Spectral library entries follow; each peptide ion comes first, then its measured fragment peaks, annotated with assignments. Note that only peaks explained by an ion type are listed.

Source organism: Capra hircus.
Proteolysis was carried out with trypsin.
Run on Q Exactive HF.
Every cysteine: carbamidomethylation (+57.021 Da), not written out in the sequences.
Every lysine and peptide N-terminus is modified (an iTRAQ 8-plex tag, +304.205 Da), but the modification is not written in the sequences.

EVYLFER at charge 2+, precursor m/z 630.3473
102.0554 9 Imm-E
112.0870 9 Imm-R-NH3
136.0758 51 Imm-Y
158.0926 11 y1-NH3
175.1189 100 y1
233.1647 6 int(LF-CO)
249.1238 11 int(FE-CO)
249.1598 8 int(YL-CO)
261.1608 8 int(LF)
263.1393 10 int(VY)
277.1189 13 int(FE)
277.1554 11 int(YL)
287.1364 17 y2-NH3
304.1636 8 y2
406.2557 7 a1
434.2596 48 b1
451.2304 17 y3
505.3261 8 a2
533.3208 45 b2
547.2927 6 y4-NH3
564.3163 17 y4
668.3900 14 a3
696.3856 49 b3
710.3525 6 y5-NH3
727.3768 27 y5
809.4661 21 b4
826.4474 37 y6
Confidence in the match: very high

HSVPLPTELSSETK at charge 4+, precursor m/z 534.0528
102.0549 84 Imm-E
110.0713 31 Imm-H
171.1126 17 int(PT-CO)
181.0971 56 int(PT-H2O)
183.1492 46 int(PL-CO)
189.0867 13 int(SE-CO)
199.1077 29 int(PT)
211.1445 26 int(PL)
217.0821 13 int(SE)
221.6371 37 b1++
256.1480 50 b2-H2O++
265.1532 39 b2++
276.6848 13 y2++
305.2099 21 whole tag
305.6816 36 b3-H2O++
314.6871 53 b3++
328.1505 38 int(PTE)
363.2138 37 b4++
414.2726 11 a1
419.7562 75 b5++
442.2680 34 b1
451.3135 75 y1
468.2828 12 b6++
509.7998 42 b7-H2O++
511.2904 24 b2-H2O
518.8061 14 b7++
529.2994 34 b2
552.3610 71 y2
574.3181 12 b8-H2O++
583.3307 17 b8++
600.3745 15 a3
610.3555 45 b3-H2O
628.3677 100 b3
663.3986 9 y3-H2O
681.4015 13 y3
725.4194 11 b4
750.4321 8 y4-H2O
768.4412 12 y4
810.5118 18 a5
838.5040 89 b5
855.4722 11 y5
Confidence in the match: very high

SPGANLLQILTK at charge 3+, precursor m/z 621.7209
101.0717 25 Imm-Q
392.2415 54 b1
451.3187 100 y1
489.2960 34 b2
546.3254 19 b3
552.3600 52 y2
617.3545 37 b4
731.3981 84 b5
844.4887 63 b6
957.5499 27 b7
Confidence in the match: very high

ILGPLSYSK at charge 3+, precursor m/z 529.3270
127.0870 9 int(GP-CO)
136.0758 80 Imm-Y
155.0812 10 int(GP)
183.1493 15 int(PL-CO)
201.1236 3 int(LS)
211.1450 4 int(PL)
223.1080 26 int(SY-CO)
251.1031 3 int(SY)
280.1662 6 int(PLS-H2O)
298.1768 6 int(PLS)
305.2084 25 whole tag
390.2985 14 a1
418.2931 69 b1
451.3144 27 y1
503.3802 5 a2
531.3766 22 b2
538.3458 44 y2
588.3990 100 b3
701.4099 9 y3
770.5430 4 a5
788.4450 12 y4
798.5391 5 b5
867.5543 9 b6-H2O
885.5705 3 b6
Confidence in the match: very high

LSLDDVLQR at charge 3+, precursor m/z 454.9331
101.0713 17 Imm-Q
175.1195 53 y1
286.1511 20 y2-NH3
303.1805 22 y2
416.2636 41 y3
418.2915 100 b1
487.3154 44 b2-H2O
505.3254 39 b2
515.3260 49 y4
630.3571 56 y5
745.3841 32 y6
Confidence in the match: very high

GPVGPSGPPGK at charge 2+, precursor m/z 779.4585
127.0866 11 int(GP-CO)
155.0817 11 int(GP)
157.0966 9 int(VG)
224.1027 9 int(GPS-H2O)
242.1133 6 int(GPS)
305.2080 19 whole tag
362.2296 100 b1
380.2317 6 y5++
451.3138 17 y1
459.2862 7 b2
508.3360 11 y2
530.3557 44 a3
558.3508 38 b3
605.3875 33 y3
615.3718 41 b4
702.4405 67 y4
759.4614 37 y5
771.4653 5 a6
781.4488 6 b6-H2O
799.4595 11 b6
828.4885 6 y6-H2O
838.4677 13 b7-H2O
846.4979 10 y6
856.4772 26 b7
943.5481 25 y7
1000.5689 42 y8
1099.6394 5 y9
1196.6919 14 y10
Confidence in the match: very high